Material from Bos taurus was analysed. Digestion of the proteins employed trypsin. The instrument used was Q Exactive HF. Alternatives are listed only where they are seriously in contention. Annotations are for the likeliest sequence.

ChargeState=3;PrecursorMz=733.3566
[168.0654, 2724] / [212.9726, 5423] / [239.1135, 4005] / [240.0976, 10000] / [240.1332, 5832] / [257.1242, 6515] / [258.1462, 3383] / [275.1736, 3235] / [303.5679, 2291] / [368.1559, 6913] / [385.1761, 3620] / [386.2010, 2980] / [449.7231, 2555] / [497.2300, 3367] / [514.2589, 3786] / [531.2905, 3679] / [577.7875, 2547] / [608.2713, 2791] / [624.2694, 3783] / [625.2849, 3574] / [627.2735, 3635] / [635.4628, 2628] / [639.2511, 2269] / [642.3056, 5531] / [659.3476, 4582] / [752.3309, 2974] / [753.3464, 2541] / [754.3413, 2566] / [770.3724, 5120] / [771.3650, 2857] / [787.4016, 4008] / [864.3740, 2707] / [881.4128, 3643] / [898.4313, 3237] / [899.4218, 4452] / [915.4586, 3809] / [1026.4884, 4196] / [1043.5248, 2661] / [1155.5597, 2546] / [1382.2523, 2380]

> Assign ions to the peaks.
- 275.1736: y2
- 531.2905: y4
- 659.3476: y5
- 787.4016: y6
- 915.4586: y7
- 1043.5248: y8
- 258.1462: b2
- 771.3650: b6
- 899.4218: b7
- 1155.5597: b9
- 642.3056: b10++
- 770.3724: b12++
- 898.4313: b14++
- 1026.4884: b16++
- 386.2010: y3-NH3
- 514.2589: y4-NH3
- 449.7231: y7-NH3++
- 577.7875: y9-NH3++
- 240.1332: b2-H2O
- 497.2300: b4-H2O
- 625.2849: b5-H2O
- 753.3464: b6-H2O
- 754.3413: b6-NH3
- 881.4128: b7-H2O
- 257.1242: internal QQ

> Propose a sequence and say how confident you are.
EKEQQQQQQQQQQQQQK [high]

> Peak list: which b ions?
b2, b6, b7, b9, b10, b12, b14 and b16.

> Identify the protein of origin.
ATP-binding cassette sub-family F member 1 (ABCF1, A0A3Q1NB13), residues 61 to 77.

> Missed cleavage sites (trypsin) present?
The peptide has 1, after K2.

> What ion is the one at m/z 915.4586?
The signal at m/z 915.4586 is annotated y7: the last 7 residues (QQQQQQK), charge 1+.